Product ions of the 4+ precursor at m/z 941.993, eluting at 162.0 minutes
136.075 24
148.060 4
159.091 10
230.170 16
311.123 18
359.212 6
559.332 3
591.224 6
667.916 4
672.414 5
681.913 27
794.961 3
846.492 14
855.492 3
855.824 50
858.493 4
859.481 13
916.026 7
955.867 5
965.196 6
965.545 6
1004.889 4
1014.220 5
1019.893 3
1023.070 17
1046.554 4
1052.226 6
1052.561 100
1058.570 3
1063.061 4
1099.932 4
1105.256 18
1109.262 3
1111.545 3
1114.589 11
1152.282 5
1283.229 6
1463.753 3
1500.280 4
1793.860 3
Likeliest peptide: (tmt)-EISLWFK(tmt)PEELVDYK(tmt)PC(cam)AFDWIYE, probability 99%
PTMs: a TMT 6/10/11-plex tag on the N-terminus, a TMT 6/10/11-plex tag on K7, a TMT 6/10/11-plex tag on K15 and carbamidomethylation on C17 | Elemental formula: C172[13C]12H265N32[15N]3O47S | Theoretical neutral mass: 3763.9456 Da | Matched intensity: 79% | Bond coverage: 16 of 23 | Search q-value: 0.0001 | Protein match: Nucleoside diphosphate kinase (NME2, A0ABI7Y4P9) | Location: 129-152 | Taxon: Felis catus | Order not fixed by the main ion series: I2-S3, F6-K7, P8-E9, V12-D13, Y14-K15, P16-A18
Ion assignments: 136.075 immonium Y; 148.060 y1; 159.091 immonium W; 230.170 cleaved tag; 311.123 y2; 359.212 b1; 559.332 b3; 591.224 internal-PC(cam)AFD; 672.414 b4; 681.913 b7(2+); 794.961 b9(2+); 855.824 b15(3+); 858.493 b5; 859.481 b10(2+); 916.026 b11(2+); 965.196 b18(3+); 1014.220 b19(3+); 1023.070 b13(2+); 1052.561 b20(3+); 1114.589 b21(3+); 1152.282 b22(3+); 1283.229 b15(2+)

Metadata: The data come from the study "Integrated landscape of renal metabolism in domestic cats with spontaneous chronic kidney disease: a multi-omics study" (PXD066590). The origin of the sample is Felis catus. Proteolytic enzyme: trypsin. Source instrument: Orbitrap Fusion Lumos.